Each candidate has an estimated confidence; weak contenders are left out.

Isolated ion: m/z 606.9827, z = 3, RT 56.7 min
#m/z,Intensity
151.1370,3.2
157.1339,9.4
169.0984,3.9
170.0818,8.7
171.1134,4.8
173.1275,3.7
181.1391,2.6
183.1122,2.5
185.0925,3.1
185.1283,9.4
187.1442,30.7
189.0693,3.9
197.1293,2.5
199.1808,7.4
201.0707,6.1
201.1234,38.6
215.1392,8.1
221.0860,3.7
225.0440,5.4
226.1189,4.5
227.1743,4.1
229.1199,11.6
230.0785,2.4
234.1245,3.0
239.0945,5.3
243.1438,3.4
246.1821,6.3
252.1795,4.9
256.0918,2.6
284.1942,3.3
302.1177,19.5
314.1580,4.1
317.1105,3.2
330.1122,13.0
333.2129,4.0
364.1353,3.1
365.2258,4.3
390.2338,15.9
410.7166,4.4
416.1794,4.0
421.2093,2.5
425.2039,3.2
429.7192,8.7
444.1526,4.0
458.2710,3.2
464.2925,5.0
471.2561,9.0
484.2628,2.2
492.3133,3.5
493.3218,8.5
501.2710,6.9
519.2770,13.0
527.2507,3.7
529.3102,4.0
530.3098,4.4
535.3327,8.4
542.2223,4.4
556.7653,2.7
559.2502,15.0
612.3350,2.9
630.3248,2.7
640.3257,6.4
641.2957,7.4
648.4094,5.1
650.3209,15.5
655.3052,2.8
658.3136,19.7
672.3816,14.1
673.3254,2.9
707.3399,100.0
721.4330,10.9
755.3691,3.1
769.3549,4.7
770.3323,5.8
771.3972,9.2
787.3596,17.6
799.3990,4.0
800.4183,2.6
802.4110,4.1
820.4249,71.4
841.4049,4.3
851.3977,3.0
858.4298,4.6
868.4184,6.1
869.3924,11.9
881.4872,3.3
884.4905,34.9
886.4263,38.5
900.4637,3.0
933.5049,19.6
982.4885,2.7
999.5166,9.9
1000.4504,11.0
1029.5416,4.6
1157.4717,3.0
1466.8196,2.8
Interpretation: DIK[+114.0429]SDNVLLGMEGSVK
Estimated confidence: firm, 99%
Modified residues: a diglycine remnant of ubiquitin on K3 | Monoisotopic mass: 1817.9193 Da | Intensity explained: 54% | Cleavages seen: 12 of 15 | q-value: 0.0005 | Taxon: Homo sapiens
Assignments: 171.1134: int(LG) | 189.0693: int(GM) | 199.1808: int(LL-CO) | 201.1234: a2 | 227.1743: int(LL) | 229.1199: b2 | 230.0785: int(DN) | 246.1821: y2 | 317.1105: int(SDN) | 333.2129: y3 | 390.2338: y4 | 410.7166: y8++ | 416.1794: int(SDNV) | 471.2561: b3 | 501.2710: y5-H2O | 519.2770: y5 | 559.2502: int(K[+114.0429]SDN) | 650.3209: y6 | 655.3052: b5-H2O | 673.3254: b5 | 707.3399: y7 | 769.3549: b6-H2O | 770.3323: b6-NH3 | 787.3596: b6 | 802.4110: y8-H2O | 820.4249: y8 | 858.4298: a7 | 868.4184: b7-H2O | 869.3924: b7-NH3 | 886.4263: b7 | 933.5049: y9 | 982.4885: b8-NH3 | 999.5166: b8

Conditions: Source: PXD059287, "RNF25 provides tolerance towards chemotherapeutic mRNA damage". Material from Homo sapiens was analysed. Proteolytic enzyme: trypsin. Which instrument and fragmentation? Q Exactive Plus and HCD.